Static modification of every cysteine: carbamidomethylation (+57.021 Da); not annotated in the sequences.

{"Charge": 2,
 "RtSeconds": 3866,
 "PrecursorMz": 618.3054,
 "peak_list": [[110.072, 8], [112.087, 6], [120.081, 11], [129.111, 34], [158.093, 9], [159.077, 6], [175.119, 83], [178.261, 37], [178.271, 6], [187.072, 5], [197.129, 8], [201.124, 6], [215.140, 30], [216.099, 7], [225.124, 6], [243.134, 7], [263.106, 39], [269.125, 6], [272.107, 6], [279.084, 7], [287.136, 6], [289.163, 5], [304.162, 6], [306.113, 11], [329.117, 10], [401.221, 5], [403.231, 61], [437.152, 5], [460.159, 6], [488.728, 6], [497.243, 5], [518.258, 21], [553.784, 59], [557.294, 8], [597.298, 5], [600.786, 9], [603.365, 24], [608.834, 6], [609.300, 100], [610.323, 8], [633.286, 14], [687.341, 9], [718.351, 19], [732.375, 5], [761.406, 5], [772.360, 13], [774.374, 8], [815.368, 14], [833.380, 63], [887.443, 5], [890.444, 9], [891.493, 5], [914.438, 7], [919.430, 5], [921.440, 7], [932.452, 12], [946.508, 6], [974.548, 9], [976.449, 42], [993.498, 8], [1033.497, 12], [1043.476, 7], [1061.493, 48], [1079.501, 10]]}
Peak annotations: {"y1": 175.119, "y2": 304.162, "y3": 403.231, "y4": 518.258, "y5": 633.286, "y8 2+": 497.243, "y9 2+": 553.784, "b2": 243.134, "b6": 718.351, "b7": 833.380, "b8": 932.452, "b9": 1061.493, "y1-NH3": 158.093, "y2-NH3": 287.136, "y6-NH3": 772.360, "y7-NH3": 919.430, "y8-NH3": 976.449, "y8-NH3 2+": 488.728, "b2-H2O": 225.124, "b7-H2O": 815.368, "b8-H2O": 914.438, "b9-H2O": 1043.476, "a2": 215.140, "a9": 1033.497, "precursor-H2O 2+": 609.300, "Imm-R-NH3": 112.087, "Imm-F": 120.081}
Peptide: ELGFRDDVER
Estimated confidence: 99%
Close rivals: nothing close
Modified residues: none; Chemical formula: C52H82N16O19; Monoisotopic mass: 1234.5942 Da; Precursor mass error: +1.6 ppm; Explained intensity: 65%; Bond coverage: 7 of 9; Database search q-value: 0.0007; Observed mass: 1234.596 Da

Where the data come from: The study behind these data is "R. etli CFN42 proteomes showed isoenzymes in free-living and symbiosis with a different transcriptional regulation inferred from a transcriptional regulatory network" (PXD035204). Material from Rhizobium etli CFN 42 was analysed. Sample conditions: strain: CFN42; material: free-living cells; setting: free-living culture; time: 6 h growth; medium: minimal medium with ammonium chloride and succinate. The protease used was trypsin. Instrument: LTQ, HCD.